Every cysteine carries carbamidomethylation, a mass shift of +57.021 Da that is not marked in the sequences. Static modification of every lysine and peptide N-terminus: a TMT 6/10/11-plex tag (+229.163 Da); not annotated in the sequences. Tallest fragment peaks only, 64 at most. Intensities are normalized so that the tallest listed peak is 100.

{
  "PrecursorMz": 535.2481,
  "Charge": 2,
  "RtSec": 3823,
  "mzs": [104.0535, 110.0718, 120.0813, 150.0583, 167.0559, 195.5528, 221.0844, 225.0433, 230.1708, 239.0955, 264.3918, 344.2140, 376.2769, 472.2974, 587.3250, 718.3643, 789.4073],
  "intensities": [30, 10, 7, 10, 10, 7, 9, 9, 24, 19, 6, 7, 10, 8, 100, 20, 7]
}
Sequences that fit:
1) IEDMAMM (98%)
Elemental formula: C41[13C]4H77N8[15N]O14S3
Precursor error: -3.8 ppm
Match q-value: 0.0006
Cleavage: one end was not made by the enzyme
Order not fixed by the main ion series: I1-E2
Ion assignments: {"104.0535": "immonium M", "150.0583": "y1", "230.1708": "whole tag", "472.2974": "b2", "587.3250": "b3", "718.3643": "b4", "789.4073": "b5"}

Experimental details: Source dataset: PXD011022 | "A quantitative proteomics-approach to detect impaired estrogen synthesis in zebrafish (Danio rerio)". The sample is from Danio rerio. The sample was digested using trypsin. Acquisition was done on Q Exactive.